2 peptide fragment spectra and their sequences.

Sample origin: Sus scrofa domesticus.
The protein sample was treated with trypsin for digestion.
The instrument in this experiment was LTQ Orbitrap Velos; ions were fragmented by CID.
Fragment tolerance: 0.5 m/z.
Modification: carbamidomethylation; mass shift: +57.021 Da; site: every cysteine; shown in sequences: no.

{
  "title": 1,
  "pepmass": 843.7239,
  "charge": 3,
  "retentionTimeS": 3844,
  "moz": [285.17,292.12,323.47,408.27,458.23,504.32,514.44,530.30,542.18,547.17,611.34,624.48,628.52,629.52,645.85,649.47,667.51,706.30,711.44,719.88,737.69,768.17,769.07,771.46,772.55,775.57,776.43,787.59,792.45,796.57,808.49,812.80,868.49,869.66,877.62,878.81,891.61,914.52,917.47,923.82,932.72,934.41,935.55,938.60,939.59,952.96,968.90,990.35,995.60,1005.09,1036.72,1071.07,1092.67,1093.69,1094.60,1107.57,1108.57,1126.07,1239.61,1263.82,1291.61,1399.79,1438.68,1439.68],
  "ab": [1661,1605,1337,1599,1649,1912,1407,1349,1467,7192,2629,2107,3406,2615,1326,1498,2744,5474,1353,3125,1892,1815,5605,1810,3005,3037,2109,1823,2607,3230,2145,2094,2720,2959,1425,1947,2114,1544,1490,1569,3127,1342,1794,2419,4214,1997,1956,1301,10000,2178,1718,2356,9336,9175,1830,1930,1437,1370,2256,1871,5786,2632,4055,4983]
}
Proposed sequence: M[+15.9949]DQLYQGKM[+15.9949]YFPGYFPNELR
Posterior probability: 0.90
PTMs: oxidation on M1 and oxidation on M9
Annotation: 504.32 b4, 547.17 y9^2, 628.52 y5, 645.85 b10^2, 649.47 b5-H2O, 667.51 b5, 768.17 b12^2, 775.57 y6, 787.59 b13-H2O^2, 796.57 b13^2, 938.60 y7, 995.60 y8, 1092.67 y9, 1239.61 y10

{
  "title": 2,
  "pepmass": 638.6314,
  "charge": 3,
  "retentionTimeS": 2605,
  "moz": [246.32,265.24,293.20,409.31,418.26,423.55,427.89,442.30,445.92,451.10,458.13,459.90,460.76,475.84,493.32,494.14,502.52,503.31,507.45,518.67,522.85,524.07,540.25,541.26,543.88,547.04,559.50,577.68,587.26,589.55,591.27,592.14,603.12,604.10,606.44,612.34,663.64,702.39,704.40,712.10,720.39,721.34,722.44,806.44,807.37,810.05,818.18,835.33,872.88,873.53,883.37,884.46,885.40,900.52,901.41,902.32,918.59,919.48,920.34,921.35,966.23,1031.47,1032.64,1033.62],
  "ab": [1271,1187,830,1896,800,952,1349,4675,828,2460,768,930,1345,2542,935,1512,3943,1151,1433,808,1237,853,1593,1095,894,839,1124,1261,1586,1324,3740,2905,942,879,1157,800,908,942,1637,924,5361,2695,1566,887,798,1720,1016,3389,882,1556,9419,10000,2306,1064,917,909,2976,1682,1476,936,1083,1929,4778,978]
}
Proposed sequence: LGLM[+15.9949]RDDTIYEDDDVK
Posterior probability: 0.99
PTMs: oxidation on M4
Taxon: Sus scrofa
Annotation: 246.32 y2, 409.31 b7^2, 442.30 y7^2, 458.13 y4-H2O, 459.90 b8^2, 587.26 b5, 591.27 y5, 702.39 b6, 720.39 y6, 721.34 y6 isotope, 835.33 b14^2, 883.37 y7, 884.46 b15^2, 918.59 b8, 919.48 b8 isotope, 1031.47 b9